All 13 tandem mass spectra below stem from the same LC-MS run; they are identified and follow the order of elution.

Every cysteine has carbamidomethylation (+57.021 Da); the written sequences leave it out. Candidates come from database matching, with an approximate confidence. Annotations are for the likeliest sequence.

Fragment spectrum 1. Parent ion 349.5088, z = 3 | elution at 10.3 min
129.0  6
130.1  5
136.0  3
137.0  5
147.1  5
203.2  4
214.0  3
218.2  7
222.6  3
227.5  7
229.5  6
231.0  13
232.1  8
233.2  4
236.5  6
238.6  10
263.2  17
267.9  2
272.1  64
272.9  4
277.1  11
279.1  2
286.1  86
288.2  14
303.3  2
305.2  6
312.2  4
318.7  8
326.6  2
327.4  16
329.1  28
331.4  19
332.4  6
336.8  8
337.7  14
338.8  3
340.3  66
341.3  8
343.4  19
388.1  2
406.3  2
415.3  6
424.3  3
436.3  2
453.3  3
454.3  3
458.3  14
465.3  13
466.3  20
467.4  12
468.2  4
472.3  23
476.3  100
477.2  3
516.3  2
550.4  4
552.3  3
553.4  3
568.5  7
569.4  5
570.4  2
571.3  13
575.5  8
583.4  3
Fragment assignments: 147.1 [y1]; 218.2 [y2]; 238.6 [y4++]; 286.1 [b5++]; 288.2 [y5++]; 458.3 [y4-H2O]; 472.3 [b4]; 476.3 [y4]; 477.2 [y4 iso1]; 571.3 [b5]; 575.5 [y5]
Putative peptide: GREEVEEAK
Certainty: near certain, 99%
Modifications: none; Theoretical neutral mass: 1045.5040 Da; Taxon: Bacillus subtilis; Precursor neutral mass: 1045.505 Da; Residues the ladder does not order: G1-E4

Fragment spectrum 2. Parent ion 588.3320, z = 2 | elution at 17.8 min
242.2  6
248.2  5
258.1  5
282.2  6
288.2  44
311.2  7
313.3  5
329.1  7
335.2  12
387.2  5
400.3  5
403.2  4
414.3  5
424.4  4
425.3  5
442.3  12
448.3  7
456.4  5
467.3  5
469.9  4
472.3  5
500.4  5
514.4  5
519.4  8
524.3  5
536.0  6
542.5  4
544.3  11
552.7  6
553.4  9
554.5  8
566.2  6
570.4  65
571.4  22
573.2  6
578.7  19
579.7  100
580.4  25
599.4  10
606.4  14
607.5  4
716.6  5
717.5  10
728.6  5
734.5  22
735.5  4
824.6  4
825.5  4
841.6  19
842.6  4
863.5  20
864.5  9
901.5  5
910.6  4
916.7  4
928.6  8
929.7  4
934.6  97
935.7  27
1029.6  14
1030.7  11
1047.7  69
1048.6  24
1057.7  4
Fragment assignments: 242.2 [b2]; 248.2 [y2]; 313.3 [b3]; 335.2 [y3]; 414.3 [a4]; 424.4 [b4-H2O]; 425.3 [b4-NH3]; 442.3 [b4]; 448.3 [y4]; 519.4 [y5]; 553.4 [b5-NH3]; 570.4 [b5]; 571.4 [b5 iso1]; 579.7 [prec-H2O++]; 606.4 [y6]; 607.5 [y6 iso1]; 716.6 [y7-H2O]; 717.5 [y7-NH3]; 728.6 [b7]; 734.5 [y7]; 735.5 [y7 iso1]; 824.6 [b8-NH3]; 841.6 [b8]; 842.6 [b8 iso1]; 863.5 [y8]; 864.5 [y8 iso1]; 910.6 [b9-H2O]; 928.6 [b9]; 929.7 [b9 iso1]; 934.6 [y9]; 935.7 [y9 iso1]; 1029.6 [b10]; 1030.7 [b10 iso1]; 1047.7 [y10]; 1048.6 [y10 iso1]
Putative peptide: KLAEQSALSTK
Certainty: very likely, 90%
Modifications: none; Theoretical neutral mass: 1174.6558 Da; Taxon: Bacillus subtilis; Precursor neutral mass: 1174.649 Da; Residues the ladder does not order: none

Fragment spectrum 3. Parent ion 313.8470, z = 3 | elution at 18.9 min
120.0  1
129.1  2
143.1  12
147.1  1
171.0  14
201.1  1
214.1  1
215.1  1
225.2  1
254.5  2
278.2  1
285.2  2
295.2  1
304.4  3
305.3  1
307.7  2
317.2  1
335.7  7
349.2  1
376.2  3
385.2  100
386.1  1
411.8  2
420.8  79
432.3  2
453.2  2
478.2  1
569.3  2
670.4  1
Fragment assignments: 143.1 [a2]; 171.0 [b2]; 254.5 [b5++]; 335.7 [y6++]; 376.2 [y7-H2O++]; 385.2 [y7++]; 420.8 [y8++]; 569.3 [y5]; 670.4 [y6]
Putative peptide: VAVTHDLGK
Certainty: near certain, 99%
Modifications: none; Theoretical neutral mass: 938.5185 Da; Taxon: Bacillus subtilis; Precursor neutral mass: 938.519 Da; Residues the ladder does not order: D6-K9

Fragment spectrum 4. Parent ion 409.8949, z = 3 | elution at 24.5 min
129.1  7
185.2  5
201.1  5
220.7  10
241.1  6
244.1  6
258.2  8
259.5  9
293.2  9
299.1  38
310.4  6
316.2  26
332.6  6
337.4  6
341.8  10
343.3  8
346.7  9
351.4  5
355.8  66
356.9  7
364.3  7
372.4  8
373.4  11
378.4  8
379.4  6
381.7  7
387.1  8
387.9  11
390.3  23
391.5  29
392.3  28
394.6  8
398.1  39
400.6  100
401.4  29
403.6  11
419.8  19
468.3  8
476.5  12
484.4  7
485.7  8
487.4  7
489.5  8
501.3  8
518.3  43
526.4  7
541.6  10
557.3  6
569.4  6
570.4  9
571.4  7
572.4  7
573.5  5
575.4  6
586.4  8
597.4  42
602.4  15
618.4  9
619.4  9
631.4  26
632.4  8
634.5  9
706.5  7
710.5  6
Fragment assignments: 129.1 [y1-H2O]; 244.1 [y2-NH3]; 258.2 [b2]; 299.1 [b5++]; 316.2 [y5++]; 355.8 [b6++]; 390.3 [y3]; 419.8 [b7++]; 468.3 [b4]; 484.4 [b8++]; 485.7 [y8++]; 501.3 [y4-NH3]; 518.3 [y4]; 541.6 [b9++]; 597.4 [b5]; 631.4 [y5]; 632.4 [y5 iso1]; 710.5 [b6]
Putative peptide: TRPLELQENK
Certainty: near certain, 99%
Modifications: none; Theoretical neutral mass: 1226.6619 Da; Taxon: Bacillus subtilis; Precursor neutral mass: 1226.663 Da; Residues the ladder does not order: T1-R2, P3-L4

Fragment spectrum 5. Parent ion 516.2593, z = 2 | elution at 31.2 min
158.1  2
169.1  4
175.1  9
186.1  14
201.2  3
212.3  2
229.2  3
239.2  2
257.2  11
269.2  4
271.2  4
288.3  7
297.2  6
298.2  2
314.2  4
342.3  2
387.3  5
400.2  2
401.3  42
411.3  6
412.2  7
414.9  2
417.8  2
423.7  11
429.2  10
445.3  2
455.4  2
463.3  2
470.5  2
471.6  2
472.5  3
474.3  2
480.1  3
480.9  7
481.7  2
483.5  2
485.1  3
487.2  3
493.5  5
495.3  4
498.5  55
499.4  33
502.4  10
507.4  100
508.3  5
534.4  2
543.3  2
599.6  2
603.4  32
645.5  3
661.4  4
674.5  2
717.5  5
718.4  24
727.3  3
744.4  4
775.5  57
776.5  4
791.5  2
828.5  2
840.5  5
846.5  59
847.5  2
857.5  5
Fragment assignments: 169.1 [b2-NH3]; 175.1 [y1]; 186.1 [b2]; 229.2 [a3]; 239.2 [b3-H2O]; 257.2 [b3]; 271.2 [y2-NH3]; 288.3 [y2]; 297.2 [b4-NH3]; 314.2 [b4]; 387.3 [y3]; 411.3 [b5-H2O]; 412.2 [b5-NH3]; 423.7 [y8++]; 429.2 [b5]; 480.9 [y9++]; 502.4 [y4]; 507.4 [prec-H2O++]; 603.4 [y5]; 718.4 [y6]; 727.3 [b8-NH3]; 744.4 [b8]; 775.5 [y7]; 776.5 [y7 iso1]; 828.5 [y8-H2O]; 840.5 [b9-NH3]; 846.5 [y8]; 847.5 [y8 iso1]; 857.5 [b9]
Putative peptide: ANAGDTDVLR
Certainty: near certain, 99%
Modifications: none; Theoretical neutral mass: 1030.5043 Da; Taxon: Bacillus subtilis; Precursor neutral mass: 1030.504 Da; Residues the ladder does not order: none

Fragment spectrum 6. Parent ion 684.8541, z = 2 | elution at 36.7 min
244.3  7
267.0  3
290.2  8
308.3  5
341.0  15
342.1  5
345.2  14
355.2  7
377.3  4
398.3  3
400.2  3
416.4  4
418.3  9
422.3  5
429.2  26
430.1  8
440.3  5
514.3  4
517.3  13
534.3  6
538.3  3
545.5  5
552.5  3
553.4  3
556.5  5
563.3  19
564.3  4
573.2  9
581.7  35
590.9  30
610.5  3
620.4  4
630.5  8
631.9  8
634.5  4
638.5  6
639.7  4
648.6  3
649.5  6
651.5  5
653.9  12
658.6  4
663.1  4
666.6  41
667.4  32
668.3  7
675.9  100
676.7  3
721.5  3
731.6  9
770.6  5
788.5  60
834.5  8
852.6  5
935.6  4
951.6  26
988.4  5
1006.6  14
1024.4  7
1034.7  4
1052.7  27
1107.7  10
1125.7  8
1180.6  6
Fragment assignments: 244.3 [y2]; 345.2 [y3]; 398.3 [y4-H2O]; 400.2 [b4-H2O]; 416.4 [y4]; 418.3 [b4]; 517.3 [y5]; 563.3 [b5-H2O]; 590.9 [y11++]; 620.4 [b6-H2O]; 630.5 [y6]; 634.5 [y12++]; 638.5 [b6]; 675.9 [prec-H2O++]; 721.5 [b7-H2O]; 731.6 [y7]; 770.6 [y8-H2O]; 788.5 [y8]; 834.5 [b8-H2O]; 852.6 [b8]; 935.6 [b9-H2O]; 951.6 [y9]; 1006.6 [b10-H2O]; 1024.4 [b10]; 1034.7 [y10-H2O]; 1052.7 [y10]; 1107.7 [b11-H2O]; 1125.7 [b11]; 1180.6 [y11]
Putative peptide: TSQTYGTITATPK
Certainty: near certain, 99%
Modifications: none; Theoretical neutral mass: 1367.6933 Da; Taxon: Bacillus subtilis; Precursor neutral mass: 1367.694 Da; Residues the ladder does not order: P12-K13

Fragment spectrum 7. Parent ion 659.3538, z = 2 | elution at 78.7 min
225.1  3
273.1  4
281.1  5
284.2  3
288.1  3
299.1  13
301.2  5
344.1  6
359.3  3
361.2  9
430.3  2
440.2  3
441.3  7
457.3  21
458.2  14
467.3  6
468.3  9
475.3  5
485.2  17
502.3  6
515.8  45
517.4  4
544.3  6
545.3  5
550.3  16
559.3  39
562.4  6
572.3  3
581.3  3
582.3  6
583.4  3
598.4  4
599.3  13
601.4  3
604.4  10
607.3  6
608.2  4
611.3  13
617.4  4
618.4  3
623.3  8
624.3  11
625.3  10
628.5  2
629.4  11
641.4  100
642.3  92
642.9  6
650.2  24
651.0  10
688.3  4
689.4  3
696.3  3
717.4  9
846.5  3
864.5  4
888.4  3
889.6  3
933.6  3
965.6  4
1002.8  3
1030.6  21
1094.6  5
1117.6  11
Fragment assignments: 288.1 [b3]; 359.3 [y3]; 430.3 [y4]; 515.8 [y10++]; 517.4 [y5]; 550.3 [y11-H2O++]; 559.3 [y11++]; 601.4 [b6]; 604.4 [y6]; 650.2 [prec-H2O++]; 696.3 [b7-H2O]; 717.4 [y7]; 846.5 [y8]; 888.4 [b9]; 933.6 [y9]; 1030.6 [y10]; 1117.6 [y11]
Putative peptide: SLSPSELSSAIAR
Certainty: near certain, 99%
Modifications: none; Theoretical neutral mass: 1316.6936 Da; Taxon: Bacillus subtilis; Precursor neutral mass: 1316.693 Da; Residues the ladder does not order: S1-L2, I11-R13

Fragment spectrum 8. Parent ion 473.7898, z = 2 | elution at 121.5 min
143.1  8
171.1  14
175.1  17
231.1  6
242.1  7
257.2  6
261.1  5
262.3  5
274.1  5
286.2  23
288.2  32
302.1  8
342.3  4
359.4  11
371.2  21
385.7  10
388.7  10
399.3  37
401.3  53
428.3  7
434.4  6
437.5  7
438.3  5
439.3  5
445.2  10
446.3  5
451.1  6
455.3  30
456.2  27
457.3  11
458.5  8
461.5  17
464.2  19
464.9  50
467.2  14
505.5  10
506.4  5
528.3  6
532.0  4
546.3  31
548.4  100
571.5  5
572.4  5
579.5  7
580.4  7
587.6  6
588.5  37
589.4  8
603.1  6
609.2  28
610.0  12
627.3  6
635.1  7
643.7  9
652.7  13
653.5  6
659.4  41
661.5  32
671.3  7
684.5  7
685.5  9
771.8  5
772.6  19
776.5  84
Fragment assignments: 143.1 [a2]; 171.1 [b2]; 175.1 [y1]; 286.2 [b3]; 288.2 [y2]; 399.3 [b4]; 401.3 [y3]; 464.9 [prec-H2O++]; 528.3 [b5-H2O]; 546.3 [b5]; 548.4 [y4]; 659.4 [b6]; 661.5 [y5]; 772.6 [b7]; 776.5 [y6]
Putative peptide: GLDLFLIR
Certainty: near certain, 99%
Modifications: none; Theoretical neutral mass: 945.5648 Da; Taxon: Bacillus subtilis; Precursor neutral mass: 945.565 Da; Residues the ladder does not order: G1-L2

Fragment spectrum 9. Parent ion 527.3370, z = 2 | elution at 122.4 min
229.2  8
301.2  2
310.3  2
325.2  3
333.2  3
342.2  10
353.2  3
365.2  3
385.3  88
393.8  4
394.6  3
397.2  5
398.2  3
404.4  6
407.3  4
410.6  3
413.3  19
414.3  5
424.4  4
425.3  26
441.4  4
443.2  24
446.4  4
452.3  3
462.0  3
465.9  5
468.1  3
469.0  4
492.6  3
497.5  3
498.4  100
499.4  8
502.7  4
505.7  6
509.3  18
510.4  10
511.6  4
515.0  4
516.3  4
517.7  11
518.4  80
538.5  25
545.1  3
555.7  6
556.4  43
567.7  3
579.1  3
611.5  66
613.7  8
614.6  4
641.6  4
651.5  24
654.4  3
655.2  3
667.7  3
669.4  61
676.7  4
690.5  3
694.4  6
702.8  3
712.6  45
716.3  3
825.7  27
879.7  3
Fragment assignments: 229.2 [b2]; 342.2 [b3]; 385.3 [y3]; 413.3 [y7++]; 425.3 [b4-H2O]; 443.2 [b4]; 498.4 [y4]; 499.4 [y4 iso1]; 518.4 [prec-H2O++]; 538.5 [b5-H2O]; 556.4 [b5]; 611.5 [y5]; 651.5 [b6-H2O]; 669.4 [b6]; 712.6 [y6]; 825.7 [y7]; 879.7 [b8]
Putative peptide: LDLTLIPIR
Certainty: near certain, 99%
Modifications: none; Theoretical neutral mass: 1052.6594 Da; Taxon: Bacillus subtilis; Precursor neutral mass: 1052.659 Da; Residues the ladder does not order: L1-D2, P7-I8

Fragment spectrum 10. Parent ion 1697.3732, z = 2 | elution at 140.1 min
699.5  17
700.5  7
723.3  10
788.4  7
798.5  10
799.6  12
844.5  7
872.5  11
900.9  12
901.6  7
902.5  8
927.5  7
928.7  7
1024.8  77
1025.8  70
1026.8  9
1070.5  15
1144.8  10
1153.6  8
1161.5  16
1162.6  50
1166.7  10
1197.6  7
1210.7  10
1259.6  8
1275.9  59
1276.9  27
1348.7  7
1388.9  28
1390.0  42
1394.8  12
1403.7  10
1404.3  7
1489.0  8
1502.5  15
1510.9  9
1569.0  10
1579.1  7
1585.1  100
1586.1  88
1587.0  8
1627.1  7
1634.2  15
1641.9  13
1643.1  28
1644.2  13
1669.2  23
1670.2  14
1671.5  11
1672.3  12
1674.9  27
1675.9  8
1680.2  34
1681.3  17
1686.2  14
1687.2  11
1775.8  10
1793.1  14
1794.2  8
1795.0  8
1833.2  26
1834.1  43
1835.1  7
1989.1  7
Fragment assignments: 699.5 [y7]; 700.5 [y7 iso1]; 788.4 [b8-NH3]; 901.6 [b9-NH3]; 1024.8 [y10]; 1144.8 [y11-NH3]; 1166.7 [y22++]; 1275.9 [y12]; 1276.9 [y12 iso1]; 1388.9 [y13]; 1585.1 [y15]; 1586.1 [y15 iso1]; 1669.2 [y32++]; 1686.2 [y16]; 1687.2 [y16 iso1]; 1833.2 [y17]; 1989.1 [b20-NH3]
Putative peptide: GASCTITNIGSAGGQWFTPVINHPEVAILGIGR
Certainty: very likely, 90%
Modifications: only the fixed ones; Theoretical neutral mass: 3392.7299 Da; Taxon: Bacillus subtilis; Precursor neutral mass: 3392.732 Da; Residues the ladder does not order: A2-S11, A12-W16, P19-V20, N22-H23, P24-V26, A27-R33

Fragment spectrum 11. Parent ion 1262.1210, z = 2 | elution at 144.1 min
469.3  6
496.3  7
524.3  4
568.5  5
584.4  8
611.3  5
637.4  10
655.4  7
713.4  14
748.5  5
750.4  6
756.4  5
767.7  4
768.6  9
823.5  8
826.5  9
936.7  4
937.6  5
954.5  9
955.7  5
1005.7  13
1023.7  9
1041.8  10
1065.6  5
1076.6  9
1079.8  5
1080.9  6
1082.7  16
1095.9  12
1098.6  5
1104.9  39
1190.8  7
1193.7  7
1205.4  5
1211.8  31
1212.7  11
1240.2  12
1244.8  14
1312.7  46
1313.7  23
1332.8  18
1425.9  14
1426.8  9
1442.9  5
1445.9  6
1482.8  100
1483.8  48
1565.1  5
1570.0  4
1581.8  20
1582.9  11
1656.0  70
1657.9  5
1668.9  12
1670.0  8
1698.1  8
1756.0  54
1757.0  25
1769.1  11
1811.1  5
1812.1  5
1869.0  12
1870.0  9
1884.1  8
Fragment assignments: 469.3 [y3]; 524.3 [b5-H2O]; 584.4 [y4]; 637.4 [b6-H2O]; 655.4 [b6]; 713.4 [y5]; 750.4 [b7-H2O]; 768.6 [b7]; 826.5 [y6]; 936.7 [y7-H2O]; 937.6 [y7-NH3]; 954.5 [y7]; 955.7 [y7 iso1]; 1023.7 [b10-H2O]; 1041.8 [b10]; 1065.6 [y8-NH3]; 1082.7 [y8]; 1095.9 [y19-H2O++]; 1098.6 [b11]; 1104.9 [y19++]; 1211.8 [b12]; 1212.7 [b12 iso1]; 1312.7 [y10]; 1313.7 [y10 iso1]; 1425.9 [y11]; 1426.8 [y11 iso1]; 1482.8 [y12]; 1483.8 [y12 iso1]; 1570.0 [b15]; 1581.8 [y13]; 1582.9 [y13 iso1]; 1668.9 [y14]; 1670.0 [y14 iso1]; 1698.1 [b16]; 1756.0 [y15]; 1757.0 [y15 iso1]; 1811.1 [b17]; 1812.1 [b17 iso1]; 1869.0 [y16]; 1870.0 [y16 iso1]
Putative peptide: SIDPELISSVGLTEQQIEDMYR
Certainty: near certain, 99%
Modifications: none; Theoretical neutral mass: 2522.2210 Da; Taxon: Bacillus subtilis; Precursor neutral mass: 2522.227 Da; Residues the ladder does not order: S1-D3, P4-L6, T13-E14, M20-R22

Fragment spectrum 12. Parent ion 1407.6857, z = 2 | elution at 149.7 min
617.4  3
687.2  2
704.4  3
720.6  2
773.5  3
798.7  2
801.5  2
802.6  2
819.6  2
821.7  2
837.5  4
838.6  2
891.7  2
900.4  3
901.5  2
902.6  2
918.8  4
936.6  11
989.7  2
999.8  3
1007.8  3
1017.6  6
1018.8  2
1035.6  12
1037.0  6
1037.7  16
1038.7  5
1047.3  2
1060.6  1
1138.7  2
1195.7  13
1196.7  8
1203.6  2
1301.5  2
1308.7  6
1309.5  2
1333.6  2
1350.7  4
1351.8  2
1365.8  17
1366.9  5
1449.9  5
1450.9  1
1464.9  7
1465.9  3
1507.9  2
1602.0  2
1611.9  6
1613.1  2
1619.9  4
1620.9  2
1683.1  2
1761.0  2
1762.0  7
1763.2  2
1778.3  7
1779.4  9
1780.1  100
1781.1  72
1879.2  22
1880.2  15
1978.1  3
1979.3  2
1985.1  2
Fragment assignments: 819.6 [b8-H2O]; 837.5 [b8]; 838.6 [b8 iso1]; 936.6 [b9]; 989.7 [y18++]; 1007.8 [a10]; 1017.6 [b10-H2O]; 1035.6 [b10]; 1037.7 [y8]; 1038.7 [y8 iso1]; 1138.7 [y9]; 1195.7 [y10]; 1196.7 [y10 iso1]; 1203.6 [b12]; 1308.7 [y11]; 1350.7 [b13]; 1351.8 [b13 iso1]; 1365.8 [y12]; 1366.9 [y12 iso1]; 1449.9 [b14]; 1450.9 [b14 iso1]; 1464.9 [y13]; 1465.9 [y13 iso1]; 1602.0 [b16-H2O]; 1611.9 [y14]; 1613.1 [y14 iso1]; 1619.9 [b16]; 1620.9 [b16 iso1]; 1683.1 [y15]; 1762.0 [y16-H2O]; 1763.2 [y16-H2O iso1]; 1780.1 [y16]; 1781.1 [y16 iso1]; 1879.2 [y17]; 1880.2 [y17 iso1]; 1978.1 [y18]; 1979.3 [y18 iso1]
Putative peptide: VDSTDGVYVVPAFVGLGTPYWDSDVR
Certainty: very likely, 90%
Modifications: none; Theoretical neutral mass: 2813.3548 Da; Taxon: Bacillus subtilis; Precursor neutral mass: 2813.357 Da; Residues the ladder does not order: V1-Y8, P19-R26

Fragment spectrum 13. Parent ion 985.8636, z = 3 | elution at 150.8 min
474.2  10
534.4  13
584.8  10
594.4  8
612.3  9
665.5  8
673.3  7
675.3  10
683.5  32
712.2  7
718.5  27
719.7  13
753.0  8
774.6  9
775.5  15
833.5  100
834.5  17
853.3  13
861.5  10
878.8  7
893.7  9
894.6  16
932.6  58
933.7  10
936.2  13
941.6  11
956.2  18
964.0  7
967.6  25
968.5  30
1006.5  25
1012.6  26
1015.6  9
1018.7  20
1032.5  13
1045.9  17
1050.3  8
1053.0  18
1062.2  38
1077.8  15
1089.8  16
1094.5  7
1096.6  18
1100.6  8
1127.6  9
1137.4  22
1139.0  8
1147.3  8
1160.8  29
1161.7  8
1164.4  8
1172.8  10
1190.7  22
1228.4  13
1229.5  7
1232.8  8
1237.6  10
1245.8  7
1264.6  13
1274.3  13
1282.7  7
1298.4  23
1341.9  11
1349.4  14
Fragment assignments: 594.4 [b7-H2O]; 665.5 [b8-H2O]; 683.5 [b8]; 718.5 [y6]; 719.7 [y6 iso1]; 753.0 [b16-H2O++]; 833.5 [y7]; 834.5 [y7 iso1]; 893.7 [b10]; 932.6 [y8]; 933.7 [y8 iso1]; 956.2 [b19++]; 1012.6 [b20++]; 1062.2 [b21++]; 1077.8 [b12]; 1137.4 [y20++]; 1160.8 [y10]; 1161.7 [y10 iso1]; 1172.8 [y21++]; 1232.8 [b24-H2O++]; 1298.4 [b25++]
Putative peptide: VIATGGLAPLIANESDCIDIVDPFLTLK
Certainty: very likely, 90%
Modifications: only the fixed ones; Theoretical neutral mass: 2954.5675 Da; Taxon: Bacillus subtilis; Precursor neutral mass: 2954.569 Da; Residues the ladder does not order: V1-L7, P9-L10, I11-A12, N13-I18, P23-L25, T26-K28

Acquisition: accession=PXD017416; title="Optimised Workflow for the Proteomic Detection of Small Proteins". The sample under study is from Bacillus subtilis subsp. subtilis str. 168. It compares small protein enrichment on small-pore solid phase material, alternative proteases to trypsin (Lys-C, Arg-C, chymotrypsin) and a proteogenomic search database, and applies the protocol to cells grown under 14 conditions. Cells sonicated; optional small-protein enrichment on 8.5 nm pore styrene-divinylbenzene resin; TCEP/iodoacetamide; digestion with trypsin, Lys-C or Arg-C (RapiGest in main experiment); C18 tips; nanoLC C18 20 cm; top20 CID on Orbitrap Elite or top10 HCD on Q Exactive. Experimental condition: strain: 168 trp+; material: cells; extract: trypsin digest; method: LTQ Orbitrap Elite, CID. Proteins were proteolysed with trypsin. For these spectra the fragmentation method was CID. MS2 resolution: low (0.5 m/z tolerance).